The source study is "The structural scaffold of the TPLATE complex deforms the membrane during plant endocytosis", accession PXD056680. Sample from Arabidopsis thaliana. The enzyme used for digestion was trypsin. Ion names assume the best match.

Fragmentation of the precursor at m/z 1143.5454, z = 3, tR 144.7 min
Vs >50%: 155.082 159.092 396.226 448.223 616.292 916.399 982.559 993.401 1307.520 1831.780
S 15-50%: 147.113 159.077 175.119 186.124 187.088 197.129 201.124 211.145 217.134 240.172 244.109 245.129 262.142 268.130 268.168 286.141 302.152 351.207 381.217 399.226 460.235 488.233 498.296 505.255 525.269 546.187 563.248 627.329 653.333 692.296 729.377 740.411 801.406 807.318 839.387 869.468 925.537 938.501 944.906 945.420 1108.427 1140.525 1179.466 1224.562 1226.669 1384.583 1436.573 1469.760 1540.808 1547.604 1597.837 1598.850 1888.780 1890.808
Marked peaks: y1 147.113, y2 262.142, y3 448.223, y4 563.248, y5 692.296, y6 807.318, y7 993.401, y8 1108.427, y9 1179.466, y11 1307.520, y12 1436.573, y16 1831.780, y16++ 916.399, b2 186.124, b8 869.468, b9 982.559, b11 1226.669, b13 1469.760, b14 1597.837, y13-NH3 1547.604, PG internal 155.082, SL internal 201.124, LP internal 211.145, PF-CO internal 217.134, GW internal 244.109, PF internal 245.129, VE[Carbamidomethyl]-H2O internal 268.130, PGI internal 268.168, VE[Carbamidomethyl] internal 286.141, PFG internal 302.152, LVE[Carbamidomethyl]-H2O internal 381.217, QPGI internal 396.226, LVE[Carbamidomethyl] internal 399.226, PFGW internal 488.233, PTSLV internal 498.296, PGIQE internal 525.269, DWDE internal 546.187, PFGWQ internal 616.292, imm W 159.092, b14 13C 1598.850
Top hit: GKPTSLVE[Carbamidomethyl]LPFGWQPGIQEGAADWDEDWDK 65%